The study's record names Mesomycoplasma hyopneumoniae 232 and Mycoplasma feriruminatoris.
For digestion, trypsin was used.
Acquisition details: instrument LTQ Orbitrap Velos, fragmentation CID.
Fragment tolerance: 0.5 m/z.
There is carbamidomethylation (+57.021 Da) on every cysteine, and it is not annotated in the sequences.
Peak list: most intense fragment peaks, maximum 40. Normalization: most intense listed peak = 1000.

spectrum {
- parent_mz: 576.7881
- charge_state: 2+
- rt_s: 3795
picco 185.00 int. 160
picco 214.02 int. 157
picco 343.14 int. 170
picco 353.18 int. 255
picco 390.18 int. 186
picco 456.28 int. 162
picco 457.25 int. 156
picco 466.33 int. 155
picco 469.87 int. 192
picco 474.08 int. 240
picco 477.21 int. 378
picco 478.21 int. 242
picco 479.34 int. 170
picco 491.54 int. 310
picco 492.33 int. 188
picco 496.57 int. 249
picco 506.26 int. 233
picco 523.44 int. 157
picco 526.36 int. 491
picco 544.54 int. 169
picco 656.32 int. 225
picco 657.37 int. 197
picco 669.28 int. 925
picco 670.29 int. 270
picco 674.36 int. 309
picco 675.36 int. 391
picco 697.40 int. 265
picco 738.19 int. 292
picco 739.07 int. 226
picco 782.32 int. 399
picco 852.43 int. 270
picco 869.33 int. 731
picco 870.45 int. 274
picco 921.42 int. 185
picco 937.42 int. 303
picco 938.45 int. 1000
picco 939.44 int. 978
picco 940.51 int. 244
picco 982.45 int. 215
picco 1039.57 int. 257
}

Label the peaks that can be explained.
{"y4+": 506.26, "y5+ +Y": 669.28, "y6+ +I": 782.32, "y7+ +S": 869.33, "y8+ +L": 982.45, "y9+ +G": 1039.57, "y7-NH3+": 852.43, "b4-H2O+": 353.18, "b5-H2O+": 466.33, "y5+ 13C": 670.29, "y7+ 13C": 870.45}

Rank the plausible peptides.
IGLSIYEDDK
ID confidence: probable
Competing matches: -

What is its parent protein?
Phosphoglycerate kinase (pgk, Q7WZ28, Mesomycoplasma hyopneumoniae), residues 244 to 253.

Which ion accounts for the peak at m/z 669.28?
That's y5+ at m/z 669.28, in other words the last 5 residues (YEDDK), charge 1+.